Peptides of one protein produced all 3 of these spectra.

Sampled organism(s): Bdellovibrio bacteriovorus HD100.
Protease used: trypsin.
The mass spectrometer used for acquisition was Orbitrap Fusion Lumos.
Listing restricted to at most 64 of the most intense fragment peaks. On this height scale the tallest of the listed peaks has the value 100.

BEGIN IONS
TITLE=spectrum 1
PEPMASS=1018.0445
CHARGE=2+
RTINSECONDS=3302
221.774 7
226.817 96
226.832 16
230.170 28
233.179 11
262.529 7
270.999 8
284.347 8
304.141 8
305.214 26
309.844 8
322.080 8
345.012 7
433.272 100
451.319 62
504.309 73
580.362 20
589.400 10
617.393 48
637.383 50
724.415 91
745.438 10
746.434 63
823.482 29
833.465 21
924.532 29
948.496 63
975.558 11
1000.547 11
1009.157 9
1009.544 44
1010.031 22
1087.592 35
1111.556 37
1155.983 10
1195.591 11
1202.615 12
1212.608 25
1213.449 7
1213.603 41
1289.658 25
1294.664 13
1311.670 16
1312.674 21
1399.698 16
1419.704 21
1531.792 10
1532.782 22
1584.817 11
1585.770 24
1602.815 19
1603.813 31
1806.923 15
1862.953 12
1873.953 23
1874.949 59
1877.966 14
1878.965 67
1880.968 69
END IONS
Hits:
- [+304.2071]-QALESDYTVSGEK[+304.2071], probability 99%
Assigned peaks:
451.319 y1
580.362 y2
637.383 y3
724.415 y4
823.482 y5
924.532 y6
1087.592 y7
1202.615 y8
1289.658 y9
1531.792 y11
1602.815 y12
433.272 b1
504.309 b2
617.393 b3
746.434 b4
833.465 b5
948.496 b6
1111.556 b7
1212.608 b8
1311.670 b9
1584.817 y12-H2O
589.400 a3
305.214 cleaved tag
1312.674 b9 isotope
1603.813 y12 isotope

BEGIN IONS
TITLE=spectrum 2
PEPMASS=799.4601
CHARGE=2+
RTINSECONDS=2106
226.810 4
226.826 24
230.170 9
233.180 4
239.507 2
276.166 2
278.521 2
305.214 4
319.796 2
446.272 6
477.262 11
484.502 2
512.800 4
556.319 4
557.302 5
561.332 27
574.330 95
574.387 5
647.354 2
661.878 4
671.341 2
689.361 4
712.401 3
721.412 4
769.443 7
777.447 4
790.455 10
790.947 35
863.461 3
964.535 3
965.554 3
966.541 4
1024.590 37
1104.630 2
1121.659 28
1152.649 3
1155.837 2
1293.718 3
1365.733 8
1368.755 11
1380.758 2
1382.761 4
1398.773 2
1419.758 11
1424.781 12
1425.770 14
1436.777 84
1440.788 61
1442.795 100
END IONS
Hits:
- [+304.2071]-GDK[+304.2071]DQGLTR, probability 99%
Assigned peaks:
276.166 y2
446.272 y4
574.330 y5
689.361 y6
1121.659 y7
561.332 y7++
477.262 b2
1024.590 b4
512.800 b4++
1152.649 b5
661.878 b7++
712.401 b8++
556.319 y5-H2O
557.302 y5-NH3
671.341 y6-H2O
1104.630 y7-NH3
790.455 parent-H2O++
790.947 parent-NH3++
305.214 cleaved tag

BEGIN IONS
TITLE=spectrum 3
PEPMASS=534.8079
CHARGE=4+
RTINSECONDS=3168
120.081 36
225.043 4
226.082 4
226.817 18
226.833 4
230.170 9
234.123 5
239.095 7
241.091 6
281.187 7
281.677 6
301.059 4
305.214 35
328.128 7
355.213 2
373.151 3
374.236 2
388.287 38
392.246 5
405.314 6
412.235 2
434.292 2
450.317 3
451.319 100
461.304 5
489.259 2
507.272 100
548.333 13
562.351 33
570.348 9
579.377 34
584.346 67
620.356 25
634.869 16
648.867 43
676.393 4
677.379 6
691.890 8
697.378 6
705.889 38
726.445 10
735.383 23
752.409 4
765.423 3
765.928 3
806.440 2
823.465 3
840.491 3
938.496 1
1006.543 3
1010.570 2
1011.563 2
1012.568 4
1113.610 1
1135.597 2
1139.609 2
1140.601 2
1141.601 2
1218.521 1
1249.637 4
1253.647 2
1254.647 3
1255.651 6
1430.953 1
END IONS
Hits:
- [+304.2071]-SDIDK[+304.2071]ENFQK[+304.2071], probability 99%
Assigned peaks:
451.319 y1
579.377 y2
726.445 y3
840.491 y4
392.246 b1
507.272 b2
620.356 b3
735.383 b4
584.346 b5++
648.867 b6++
705.889 b7++
434.292 y1-NH3
562.351 y2-NH3
281.677 y2-NH3++
355.213 y3-NH3++
823.465 y4-NH3
412.235 y4-NH3++
489.259 b2-H2O
697.378 b7-NH3++
548.333 int. DK[+304.2071]
676.393 int. K[+304.2071]EN
677.379 int. DK[+304.2071]E
120.081 imm. F
305.214 cleaved tag

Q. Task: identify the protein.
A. Putative hydrolase (Bd0978, Q6MP85).

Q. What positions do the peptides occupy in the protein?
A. SDIDKENFQK (83-92), QALESDYTVSGEK (196-208), GDKDQGLTR (219-227).

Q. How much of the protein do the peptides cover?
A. Sequence coverage is 10% (32 of 317 residues).